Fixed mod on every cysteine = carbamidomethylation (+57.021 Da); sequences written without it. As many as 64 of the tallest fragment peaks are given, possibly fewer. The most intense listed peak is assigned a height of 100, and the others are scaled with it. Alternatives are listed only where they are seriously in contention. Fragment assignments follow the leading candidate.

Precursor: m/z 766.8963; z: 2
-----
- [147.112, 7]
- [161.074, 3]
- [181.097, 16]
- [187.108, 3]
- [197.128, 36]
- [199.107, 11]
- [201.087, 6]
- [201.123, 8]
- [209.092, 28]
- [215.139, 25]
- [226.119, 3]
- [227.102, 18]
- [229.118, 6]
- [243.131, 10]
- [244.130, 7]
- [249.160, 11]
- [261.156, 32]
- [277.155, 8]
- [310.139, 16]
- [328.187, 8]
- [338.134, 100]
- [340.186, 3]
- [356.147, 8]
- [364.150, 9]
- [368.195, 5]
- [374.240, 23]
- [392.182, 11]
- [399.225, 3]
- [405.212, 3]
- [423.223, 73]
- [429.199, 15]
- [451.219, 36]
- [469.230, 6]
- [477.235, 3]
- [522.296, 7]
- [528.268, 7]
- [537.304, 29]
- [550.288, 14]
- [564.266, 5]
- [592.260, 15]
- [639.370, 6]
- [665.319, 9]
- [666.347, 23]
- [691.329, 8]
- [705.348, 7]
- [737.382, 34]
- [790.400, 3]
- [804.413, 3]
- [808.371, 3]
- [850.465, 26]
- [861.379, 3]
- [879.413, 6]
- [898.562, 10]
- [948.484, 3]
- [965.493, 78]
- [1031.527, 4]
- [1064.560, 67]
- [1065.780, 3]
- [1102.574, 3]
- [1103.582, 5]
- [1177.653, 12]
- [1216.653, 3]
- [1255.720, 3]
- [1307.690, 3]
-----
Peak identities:
ion	m/z
b3-18	338.13
y8	965.49
y9	1064.56
b4-18	451.22
y6	737.38
y2	261.16
y4	537.30
b2-18	209.09
y7	850.47
y3	374.24
y5	666.35
b2	227.10
int(DLAE)	429.20
b5-18	550.29
y10	1177.65
a2	199.11
int(YL-28)	249.16
int(AEY)	364.15
b6-18	665.32
int(YL)	277.16
b3	356.15
int(IVD)	328.19
int(DL-28)	201.12
y2-17	244.13
y1	147.11
b4	469.23
int(DL)	229.12
int(AE)	201.09
int(PEI)	340.19
int(LAEY)	477.24
int(VDLA)	399.23
Proposed peptide: EPEIVDLAEYLNK
How sure: firm
Runners-up: none close
PTMs: none
Calculated monoisotopic mass: 1531.7770 Da
Precursor error: +0.7 ppm
Matched intensity: 67%
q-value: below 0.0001
Species: Bdellovibrio bacteriovorus
Precursor neutral mass: 1531.778 Da
Order taken from the database: E1-P2

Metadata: Conditions of this sample: organism: Bdellovibrio bacteriovorus; material: cells; extract: whole cell extract; method: Q Exactive, HCD, 120 min gradient. Enzymatic digestion was performed using trypsin. Fragmentation = HCD.